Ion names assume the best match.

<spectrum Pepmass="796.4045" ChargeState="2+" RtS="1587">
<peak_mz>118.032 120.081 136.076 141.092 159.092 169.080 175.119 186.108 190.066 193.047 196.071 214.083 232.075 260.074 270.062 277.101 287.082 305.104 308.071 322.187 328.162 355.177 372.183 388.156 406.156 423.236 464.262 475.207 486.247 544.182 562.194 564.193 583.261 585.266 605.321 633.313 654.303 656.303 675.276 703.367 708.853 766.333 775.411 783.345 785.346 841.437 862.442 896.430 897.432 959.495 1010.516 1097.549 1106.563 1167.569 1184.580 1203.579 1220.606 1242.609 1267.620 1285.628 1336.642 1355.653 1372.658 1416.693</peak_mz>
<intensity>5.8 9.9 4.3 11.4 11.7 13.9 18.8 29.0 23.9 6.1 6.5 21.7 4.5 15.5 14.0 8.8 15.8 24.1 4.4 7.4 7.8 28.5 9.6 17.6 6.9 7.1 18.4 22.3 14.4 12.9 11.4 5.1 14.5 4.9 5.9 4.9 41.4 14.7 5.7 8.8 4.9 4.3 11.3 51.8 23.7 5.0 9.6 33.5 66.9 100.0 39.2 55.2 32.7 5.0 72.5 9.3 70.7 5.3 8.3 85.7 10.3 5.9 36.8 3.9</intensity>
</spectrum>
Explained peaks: y1 = 175.119 | y2 = 322.187 | y4 = 464.262 | y7 = 775.411 | y8 = 862.442 | y9 = 959.495 | y10 = 1106.563 | y11 = 1220.606 | y12++ = 703.367 | b3 = 486.247 | b4 = 633.313 | y11-NH3 = 1203.579 | b2-NH3 = 355.177 | b7-NH3 = 897.432 | a4 = 605.321 | immonium F = 120.081 | immonium W = 159.092
Top candidate: WK[+57.0215]NFPSPVDAAFR (medium); [+57.0215]-WKNFPSPVDAAFR (very low)
The site of the modification is ambiguous.
Species: Homo sapiens
Measured neutral mass: 1590.794 Da

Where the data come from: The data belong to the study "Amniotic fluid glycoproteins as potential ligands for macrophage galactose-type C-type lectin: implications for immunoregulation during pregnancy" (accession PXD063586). The sample comes from Homo sapiens. The study tests whether human amniotic fluid glycoproteins bind the macrophage galactose-type C-type lectin (MGL, CLEC10A), a possible immunoregulatory route during pregnancy. Amniotic fluid proteins were isolated by MGL pull-down and by the GalNAc-binding lectins WFL and VVL, and identified by LC-MS/MS. MGL-isolated proteins were also separated by gel into fractions. Experimental condition: material: amniotic fluid. Proteins were digested with trypsin. The peptides were measured on Orbitrap Exploris 480.